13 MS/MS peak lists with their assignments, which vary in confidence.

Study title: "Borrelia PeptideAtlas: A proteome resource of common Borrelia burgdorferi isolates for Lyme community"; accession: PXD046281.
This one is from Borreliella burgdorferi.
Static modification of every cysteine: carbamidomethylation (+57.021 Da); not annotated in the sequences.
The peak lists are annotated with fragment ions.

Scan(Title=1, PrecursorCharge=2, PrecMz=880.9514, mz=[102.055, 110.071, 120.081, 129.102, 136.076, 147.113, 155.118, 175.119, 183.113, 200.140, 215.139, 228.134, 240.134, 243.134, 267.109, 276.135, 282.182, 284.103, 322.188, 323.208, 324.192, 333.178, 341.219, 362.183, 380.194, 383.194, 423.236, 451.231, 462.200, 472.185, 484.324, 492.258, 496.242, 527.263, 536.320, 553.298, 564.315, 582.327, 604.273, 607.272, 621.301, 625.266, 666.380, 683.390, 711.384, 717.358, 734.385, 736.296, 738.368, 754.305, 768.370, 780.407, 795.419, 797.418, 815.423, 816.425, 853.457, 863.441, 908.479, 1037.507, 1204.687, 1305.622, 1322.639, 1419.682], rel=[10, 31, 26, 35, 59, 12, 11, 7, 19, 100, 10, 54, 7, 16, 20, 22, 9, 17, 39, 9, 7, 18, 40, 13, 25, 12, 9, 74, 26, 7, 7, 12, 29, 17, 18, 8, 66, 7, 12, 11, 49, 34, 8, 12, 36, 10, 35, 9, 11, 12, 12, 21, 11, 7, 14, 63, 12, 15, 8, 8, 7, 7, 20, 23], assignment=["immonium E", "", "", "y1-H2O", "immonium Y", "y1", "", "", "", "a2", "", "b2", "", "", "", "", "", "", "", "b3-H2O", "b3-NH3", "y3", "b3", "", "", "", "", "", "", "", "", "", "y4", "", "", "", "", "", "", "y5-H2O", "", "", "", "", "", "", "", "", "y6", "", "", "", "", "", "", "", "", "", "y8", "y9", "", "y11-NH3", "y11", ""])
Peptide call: NLLPWVEGLLEYGEK via the M+1 peak
How sure: 0.90
Other possibilities: nothing close
Elemental formula: C83H126N18O24
Observed mass: 1759.888 Da (M+1 peak)
Order taken from the database: N1-L2, W5-V6, G8-L9, L10-E11, G13-E14

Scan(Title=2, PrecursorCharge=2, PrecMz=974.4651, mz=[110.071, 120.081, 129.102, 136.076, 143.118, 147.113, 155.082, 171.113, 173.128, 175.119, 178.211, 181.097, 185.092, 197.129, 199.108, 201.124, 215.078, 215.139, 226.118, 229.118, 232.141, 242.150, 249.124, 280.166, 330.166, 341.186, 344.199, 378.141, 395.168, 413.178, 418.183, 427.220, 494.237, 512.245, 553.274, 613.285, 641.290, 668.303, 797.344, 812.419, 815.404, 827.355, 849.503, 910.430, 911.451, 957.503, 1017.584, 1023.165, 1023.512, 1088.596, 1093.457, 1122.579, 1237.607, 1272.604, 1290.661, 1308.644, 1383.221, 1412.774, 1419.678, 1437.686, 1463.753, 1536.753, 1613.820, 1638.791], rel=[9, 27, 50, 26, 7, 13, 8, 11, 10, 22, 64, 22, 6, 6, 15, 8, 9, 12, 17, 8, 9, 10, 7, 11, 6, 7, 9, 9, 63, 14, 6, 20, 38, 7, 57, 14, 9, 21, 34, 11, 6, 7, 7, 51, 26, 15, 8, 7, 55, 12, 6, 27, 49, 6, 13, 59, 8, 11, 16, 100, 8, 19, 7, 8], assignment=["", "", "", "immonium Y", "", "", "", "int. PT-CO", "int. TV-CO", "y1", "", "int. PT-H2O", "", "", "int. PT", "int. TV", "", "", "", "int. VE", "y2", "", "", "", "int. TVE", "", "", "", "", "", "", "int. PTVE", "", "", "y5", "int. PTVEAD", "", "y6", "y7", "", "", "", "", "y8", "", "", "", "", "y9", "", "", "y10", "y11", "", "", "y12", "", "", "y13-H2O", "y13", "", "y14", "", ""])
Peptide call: [Acetyl]-GNPTVEADVILEDGTYGR
How sure: 0.99
Other possibilities: nothing close
Elemental formula: C83H130N22O32
Observed mass: 1946.916 Da
Order taken from the database: G1-T4, G14-Y16

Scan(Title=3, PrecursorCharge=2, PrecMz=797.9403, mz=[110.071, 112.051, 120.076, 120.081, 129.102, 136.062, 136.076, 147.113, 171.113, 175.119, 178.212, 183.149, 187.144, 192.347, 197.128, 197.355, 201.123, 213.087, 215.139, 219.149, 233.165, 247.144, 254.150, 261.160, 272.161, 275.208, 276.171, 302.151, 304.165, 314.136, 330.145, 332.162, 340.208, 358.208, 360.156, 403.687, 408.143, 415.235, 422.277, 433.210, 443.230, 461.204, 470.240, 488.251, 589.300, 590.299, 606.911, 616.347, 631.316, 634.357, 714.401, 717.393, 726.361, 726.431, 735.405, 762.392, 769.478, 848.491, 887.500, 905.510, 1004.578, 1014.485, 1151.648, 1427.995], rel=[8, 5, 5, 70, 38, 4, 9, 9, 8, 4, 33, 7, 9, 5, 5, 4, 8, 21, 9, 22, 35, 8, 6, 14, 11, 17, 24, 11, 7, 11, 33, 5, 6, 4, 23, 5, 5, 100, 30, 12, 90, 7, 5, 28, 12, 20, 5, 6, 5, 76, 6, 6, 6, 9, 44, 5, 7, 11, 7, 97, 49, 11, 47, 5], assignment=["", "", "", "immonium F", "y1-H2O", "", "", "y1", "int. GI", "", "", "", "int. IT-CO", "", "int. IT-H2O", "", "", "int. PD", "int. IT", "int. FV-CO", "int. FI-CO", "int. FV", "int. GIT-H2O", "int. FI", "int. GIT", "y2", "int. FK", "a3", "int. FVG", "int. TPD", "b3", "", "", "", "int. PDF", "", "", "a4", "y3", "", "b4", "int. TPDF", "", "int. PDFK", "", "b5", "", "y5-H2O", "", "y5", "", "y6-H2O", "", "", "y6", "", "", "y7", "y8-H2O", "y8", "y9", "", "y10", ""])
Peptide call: [Glu->pyro-Glu]-EAFIFVGITPDFKK via the M+1 peak
How sure: 0.99
Other possibilities: nothing close
Elemental formula: C79H116N16O19
Observed mass: 1593.866 Da (M+1 peak)
Order taken from the database: E1-F3, P10-D11

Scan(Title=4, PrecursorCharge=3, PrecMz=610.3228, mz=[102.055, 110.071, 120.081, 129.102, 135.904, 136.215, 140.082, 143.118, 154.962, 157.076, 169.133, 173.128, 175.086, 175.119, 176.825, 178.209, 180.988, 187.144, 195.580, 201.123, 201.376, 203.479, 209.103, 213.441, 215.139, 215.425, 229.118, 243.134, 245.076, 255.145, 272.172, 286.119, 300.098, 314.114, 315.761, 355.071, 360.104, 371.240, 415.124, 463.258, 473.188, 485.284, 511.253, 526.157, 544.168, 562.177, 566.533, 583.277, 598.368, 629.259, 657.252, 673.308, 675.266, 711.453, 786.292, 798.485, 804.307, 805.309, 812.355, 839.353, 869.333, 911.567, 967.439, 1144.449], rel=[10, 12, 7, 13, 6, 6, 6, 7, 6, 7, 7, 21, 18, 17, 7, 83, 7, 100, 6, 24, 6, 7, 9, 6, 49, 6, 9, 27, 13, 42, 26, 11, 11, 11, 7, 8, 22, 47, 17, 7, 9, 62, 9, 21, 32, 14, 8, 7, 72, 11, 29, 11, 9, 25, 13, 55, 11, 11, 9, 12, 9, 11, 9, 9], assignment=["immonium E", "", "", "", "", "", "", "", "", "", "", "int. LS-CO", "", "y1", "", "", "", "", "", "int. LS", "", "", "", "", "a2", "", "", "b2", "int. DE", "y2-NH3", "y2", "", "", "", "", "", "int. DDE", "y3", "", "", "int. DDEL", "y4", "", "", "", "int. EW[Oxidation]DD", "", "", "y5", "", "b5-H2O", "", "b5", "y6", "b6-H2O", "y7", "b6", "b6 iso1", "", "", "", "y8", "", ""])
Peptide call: LEW[Oxidation]DDELLSILNVPR via the M+1 peak
How sure: 0.99
Other possibilities: nothing close
Elemental formula: C82H130N20O27
Observed mass: 1827.947 Da (M+1 peak)
Order taken from the database: L1-E2, W3-D5

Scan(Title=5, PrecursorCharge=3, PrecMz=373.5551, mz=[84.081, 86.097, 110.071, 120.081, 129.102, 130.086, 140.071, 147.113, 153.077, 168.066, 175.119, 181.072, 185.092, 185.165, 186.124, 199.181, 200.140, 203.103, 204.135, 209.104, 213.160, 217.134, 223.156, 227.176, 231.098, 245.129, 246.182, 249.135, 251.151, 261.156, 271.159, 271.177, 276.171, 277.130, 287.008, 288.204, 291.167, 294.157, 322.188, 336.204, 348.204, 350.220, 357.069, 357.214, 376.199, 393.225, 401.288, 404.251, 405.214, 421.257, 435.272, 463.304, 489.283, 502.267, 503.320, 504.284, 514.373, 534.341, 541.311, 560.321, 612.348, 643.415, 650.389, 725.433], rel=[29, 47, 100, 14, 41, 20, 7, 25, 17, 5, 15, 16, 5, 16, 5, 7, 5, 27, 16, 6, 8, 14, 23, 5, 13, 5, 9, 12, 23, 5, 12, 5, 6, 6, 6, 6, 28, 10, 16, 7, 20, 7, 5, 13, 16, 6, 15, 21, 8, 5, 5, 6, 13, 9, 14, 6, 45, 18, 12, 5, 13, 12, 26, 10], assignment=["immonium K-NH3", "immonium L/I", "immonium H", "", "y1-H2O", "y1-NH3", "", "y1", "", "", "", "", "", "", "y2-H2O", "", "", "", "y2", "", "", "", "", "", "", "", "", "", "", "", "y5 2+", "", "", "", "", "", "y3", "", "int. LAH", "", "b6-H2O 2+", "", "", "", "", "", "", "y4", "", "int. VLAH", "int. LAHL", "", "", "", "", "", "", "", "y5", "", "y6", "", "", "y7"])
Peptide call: [Acetyl]-HIVLAHLSGK via the M+2 peak
How sure: 0.90
Other possibilities: nothing close
Elemental formula: C51H85N15O13
Observed mass: 1117.643 Da (M+2 peak)
Order taken from the database: H1-V3

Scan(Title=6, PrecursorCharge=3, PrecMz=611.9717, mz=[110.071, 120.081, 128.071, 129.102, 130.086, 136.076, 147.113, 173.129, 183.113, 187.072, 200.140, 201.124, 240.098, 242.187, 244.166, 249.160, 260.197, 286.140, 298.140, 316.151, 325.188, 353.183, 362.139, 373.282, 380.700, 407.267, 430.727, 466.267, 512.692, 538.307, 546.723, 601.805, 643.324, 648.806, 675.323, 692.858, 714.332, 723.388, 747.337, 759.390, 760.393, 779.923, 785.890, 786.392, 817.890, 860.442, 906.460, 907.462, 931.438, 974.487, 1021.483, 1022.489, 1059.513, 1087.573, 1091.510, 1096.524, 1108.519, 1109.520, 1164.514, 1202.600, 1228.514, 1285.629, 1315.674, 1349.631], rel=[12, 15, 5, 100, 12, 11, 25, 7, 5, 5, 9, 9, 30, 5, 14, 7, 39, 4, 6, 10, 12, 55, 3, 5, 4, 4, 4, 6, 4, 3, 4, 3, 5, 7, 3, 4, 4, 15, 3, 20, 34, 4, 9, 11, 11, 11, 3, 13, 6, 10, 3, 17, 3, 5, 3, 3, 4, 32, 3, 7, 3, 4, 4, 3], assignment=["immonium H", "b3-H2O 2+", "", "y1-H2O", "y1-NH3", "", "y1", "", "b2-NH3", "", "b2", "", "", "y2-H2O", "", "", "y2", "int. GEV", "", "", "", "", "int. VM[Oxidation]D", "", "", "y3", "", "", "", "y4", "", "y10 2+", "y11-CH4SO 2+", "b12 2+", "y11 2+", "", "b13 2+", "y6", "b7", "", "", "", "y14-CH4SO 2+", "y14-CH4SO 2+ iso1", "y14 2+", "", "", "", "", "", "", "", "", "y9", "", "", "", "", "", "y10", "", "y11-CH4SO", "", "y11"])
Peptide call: AKGEVM[Oxidation]DLNHGQMFLK
How sure: 0.99
Other possibilities: nothing close
Elemental formula: C79H128N22O24S2
Observed mass: 1832.893 Da
Order taken from the database: A1-K2, G3-V5, L8-H10, G11-Q12

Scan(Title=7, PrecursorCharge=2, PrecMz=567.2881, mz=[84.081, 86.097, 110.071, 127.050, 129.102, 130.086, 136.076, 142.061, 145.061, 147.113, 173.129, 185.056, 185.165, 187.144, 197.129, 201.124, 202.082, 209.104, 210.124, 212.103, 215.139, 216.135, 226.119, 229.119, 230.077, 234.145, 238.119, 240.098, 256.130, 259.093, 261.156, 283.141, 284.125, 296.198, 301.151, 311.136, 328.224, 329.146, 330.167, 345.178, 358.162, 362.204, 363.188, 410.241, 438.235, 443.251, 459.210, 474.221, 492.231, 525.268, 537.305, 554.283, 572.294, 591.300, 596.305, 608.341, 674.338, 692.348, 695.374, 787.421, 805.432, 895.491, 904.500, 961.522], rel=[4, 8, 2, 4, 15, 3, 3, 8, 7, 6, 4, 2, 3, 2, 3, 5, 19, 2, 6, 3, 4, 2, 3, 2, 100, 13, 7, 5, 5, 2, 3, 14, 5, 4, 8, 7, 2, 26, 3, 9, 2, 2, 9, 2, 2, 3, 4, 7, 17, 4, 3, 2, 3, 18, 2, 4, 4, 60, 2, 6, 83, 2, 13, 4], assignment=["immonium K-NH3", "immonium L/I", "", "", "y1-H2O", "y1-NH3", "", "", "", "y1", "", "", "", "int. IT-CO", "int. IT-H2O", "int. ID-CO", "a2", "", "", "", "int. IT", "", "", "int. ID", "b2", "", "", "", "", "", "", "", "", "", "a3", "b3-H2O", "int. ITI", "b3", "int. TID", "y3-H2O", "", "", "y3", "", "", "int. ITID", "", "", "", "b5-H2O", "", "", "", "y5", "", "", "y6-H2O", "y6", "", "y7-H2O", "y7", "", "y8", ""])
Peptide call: NN[Deamidated]VITIDN[Deamidated]TK
How sure: 0.75
Other possibilities: nothing close
Observed mass: 1132.562 Da

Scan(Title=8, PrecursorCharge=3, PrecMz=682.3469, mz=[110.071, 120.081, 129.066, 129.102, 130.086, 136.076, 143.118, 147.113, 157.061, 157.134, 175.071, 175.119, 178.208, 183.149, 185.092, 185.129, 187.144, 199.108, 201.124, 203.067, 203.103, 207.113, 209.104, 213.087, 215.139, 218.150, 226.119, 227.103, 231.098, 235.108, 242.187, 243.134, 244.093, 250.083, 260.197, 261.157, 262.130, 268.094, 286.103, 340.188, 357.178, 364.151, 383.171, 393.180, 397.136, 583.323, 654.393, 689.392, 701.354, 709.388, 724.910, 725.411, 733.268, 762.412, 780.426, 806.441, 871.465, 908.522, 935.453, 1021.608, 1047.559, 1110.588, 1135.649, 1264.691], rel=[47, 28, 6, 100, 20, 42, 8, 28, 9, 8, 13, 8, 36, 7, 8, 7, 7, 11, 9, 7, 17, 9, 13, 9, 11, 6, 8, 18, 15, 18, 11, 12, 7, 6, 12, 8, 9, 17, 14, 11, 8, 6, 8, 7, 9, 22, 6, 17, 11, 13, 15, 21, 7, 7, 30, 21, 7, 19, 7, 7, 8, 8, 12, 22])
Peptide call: no confident match
Observed mass: 2044.019 Da

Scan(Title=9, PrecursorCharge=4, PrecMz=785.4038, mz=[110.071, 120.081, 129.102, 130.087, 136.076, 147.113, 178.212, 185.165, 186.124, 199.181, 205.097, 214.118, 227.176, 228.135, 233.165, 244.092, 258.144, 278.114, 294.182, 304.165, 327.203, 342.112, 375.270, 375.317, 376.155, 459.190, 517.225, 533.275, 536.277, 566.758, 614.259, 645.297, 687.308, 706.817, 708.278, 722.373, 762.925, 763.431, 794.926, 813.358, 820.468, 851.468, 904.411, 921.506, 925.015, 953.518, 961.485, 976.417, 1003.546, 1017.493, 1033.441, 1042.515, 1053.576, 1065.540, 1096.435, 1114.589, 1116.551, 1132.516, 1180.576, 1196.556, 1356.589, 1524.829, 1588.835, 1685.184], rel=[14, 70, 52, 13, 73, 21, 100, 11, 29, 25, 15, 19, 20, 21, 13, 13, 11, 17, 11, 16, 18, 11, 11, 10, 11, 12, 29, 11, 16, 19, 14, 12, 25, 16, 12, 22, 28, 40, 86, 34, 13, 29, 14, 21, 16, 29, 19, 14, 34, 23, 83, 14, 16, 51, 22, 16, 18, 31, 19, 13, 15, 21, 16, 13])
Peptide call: no reliable match
Observed mass: 3137.586 Da

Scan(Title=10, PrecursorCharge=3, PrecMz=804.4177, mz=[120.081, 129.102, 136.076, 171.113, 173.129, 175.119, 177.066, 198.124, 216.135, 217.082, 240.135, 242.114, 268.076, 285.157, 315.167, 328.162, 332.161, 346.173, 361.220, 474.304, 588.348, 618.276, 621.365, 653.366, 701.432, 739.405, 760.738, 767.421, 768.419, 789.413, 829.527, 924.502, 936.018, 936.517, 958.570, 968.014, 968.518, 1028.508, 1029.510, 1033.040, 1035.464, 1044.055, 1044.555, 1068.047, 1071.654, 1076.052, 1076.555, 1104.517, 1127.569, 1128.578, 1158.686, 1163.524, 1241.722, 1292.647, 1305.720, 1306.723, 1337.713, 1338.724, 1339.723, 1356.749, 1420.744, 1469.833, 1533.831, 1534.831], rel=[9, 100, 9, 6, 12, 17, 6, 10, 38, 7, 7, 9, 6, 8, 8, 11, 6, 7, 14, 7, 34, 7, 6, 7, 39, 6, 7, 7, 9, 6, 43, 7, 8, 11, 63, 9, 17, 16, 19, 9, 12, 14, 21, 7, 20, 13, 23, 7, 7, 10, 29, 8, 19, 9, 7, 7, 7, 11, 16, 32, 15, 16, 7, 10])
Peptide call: unknown
Observed mass: 2410.231 Da

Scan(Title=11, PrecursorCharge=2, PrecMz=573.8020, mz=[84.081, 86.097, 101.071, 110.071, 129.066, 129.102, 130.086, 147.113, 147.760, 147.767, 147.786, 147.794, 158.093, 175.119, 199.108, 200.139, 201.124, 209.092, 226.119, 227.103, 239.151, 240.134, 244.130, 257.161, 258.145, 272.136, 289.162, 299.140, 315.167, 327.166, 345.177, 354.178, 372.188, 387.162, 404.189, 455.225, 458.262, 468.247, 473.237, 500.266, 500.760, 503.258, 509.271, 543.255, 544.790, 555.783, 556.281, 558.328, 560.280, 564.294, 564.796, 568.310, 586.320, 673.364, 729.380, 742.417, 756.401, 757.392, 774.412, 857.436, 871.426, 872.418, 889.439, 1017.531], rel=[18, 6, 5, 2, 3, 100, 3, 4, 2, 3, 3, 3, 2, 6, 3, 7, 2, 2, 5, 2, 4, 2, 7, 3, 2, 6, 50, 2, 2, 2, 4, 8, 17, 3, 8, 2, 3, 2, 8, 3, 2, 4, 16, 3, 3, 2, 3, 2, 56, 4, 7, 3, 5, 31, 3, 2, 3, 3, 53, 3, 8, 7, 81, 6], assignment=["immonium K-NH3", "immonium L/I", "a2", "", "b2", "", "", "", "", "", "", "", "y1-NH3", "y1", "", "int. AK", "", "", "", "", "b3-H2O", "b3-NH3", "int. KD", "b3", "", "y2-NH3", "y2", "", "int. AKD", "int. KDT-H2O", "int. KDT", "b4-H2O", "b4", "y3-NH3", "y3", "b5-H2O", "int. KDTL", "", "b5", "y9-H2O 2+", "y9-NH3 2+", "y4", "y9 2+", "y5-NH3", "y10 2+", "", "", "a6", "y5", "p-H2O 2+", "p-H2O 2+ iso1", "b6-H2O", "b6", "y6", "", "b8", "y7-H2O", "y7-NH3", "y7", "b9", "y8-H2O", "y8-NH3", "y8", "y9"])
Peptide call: GAKDTLGVN[Deamidated]NR via the M+1 peak
How sure: 0.99
Other possibilities: nothing close
Elemental formula: C46H80N16O18
Observed mass: 1145.589 Da (M+1 peak)
Order taken from the database: none

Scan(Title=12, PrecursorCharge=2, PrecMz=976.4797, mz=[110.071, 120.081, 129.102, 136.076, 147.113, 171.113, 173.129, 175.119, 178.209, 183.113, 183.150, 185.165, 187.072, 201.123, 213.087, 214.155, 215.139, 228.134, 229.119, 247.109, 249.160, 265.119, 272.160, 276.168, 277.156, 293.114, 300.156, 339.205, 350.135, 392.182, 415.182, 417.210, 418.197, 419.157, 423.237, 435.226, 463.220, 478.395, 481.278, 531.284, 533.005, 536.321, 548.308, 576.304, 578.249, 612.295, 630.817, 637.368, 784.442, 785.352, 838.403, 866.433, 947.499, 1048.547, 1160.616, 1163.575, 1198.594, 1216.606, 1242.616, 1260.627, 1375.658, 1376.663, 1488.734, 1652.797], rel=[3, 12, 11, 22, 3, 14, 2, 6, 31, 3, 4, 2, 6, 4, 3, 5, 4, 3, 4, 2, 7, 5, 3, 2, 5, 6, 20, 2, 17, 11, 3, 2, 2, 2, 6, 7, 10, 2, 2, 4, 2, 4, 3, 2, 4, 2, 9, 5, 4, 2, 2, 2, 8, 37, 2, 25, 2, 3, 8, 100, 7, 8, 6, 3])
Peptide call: not identified
Observed mass: 1950.945 Da

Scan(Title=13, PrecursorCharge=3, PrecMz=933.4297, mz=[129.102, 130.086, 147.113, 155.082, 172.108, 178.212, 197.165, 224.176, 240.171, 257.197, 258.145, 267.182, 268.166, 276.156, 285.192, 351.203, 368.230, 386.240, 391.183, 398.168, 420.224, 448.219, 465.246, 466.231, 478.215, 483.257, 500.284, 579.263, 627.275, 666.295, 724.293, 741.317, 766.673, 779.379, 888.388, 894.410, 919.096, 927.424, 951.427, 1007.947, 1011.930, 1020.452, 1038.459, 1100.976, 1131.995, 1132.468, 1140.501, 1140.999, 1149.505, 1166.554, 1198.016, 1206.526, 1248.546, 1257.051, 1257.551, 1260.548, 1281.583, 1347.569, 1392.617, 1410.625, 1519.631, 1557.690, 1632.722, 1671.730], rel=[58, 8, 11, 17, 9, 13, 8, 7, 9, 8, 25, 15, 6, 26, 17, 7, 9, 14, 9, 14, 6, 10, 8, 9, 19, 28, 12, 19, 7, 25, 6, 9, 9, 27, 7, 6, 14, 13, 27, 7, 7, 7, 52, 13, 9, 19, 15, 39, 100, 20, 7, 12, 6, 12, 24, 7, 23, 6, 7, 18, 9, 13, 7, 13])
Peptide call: no peptide assigned
Observed mass: 2797.267 Da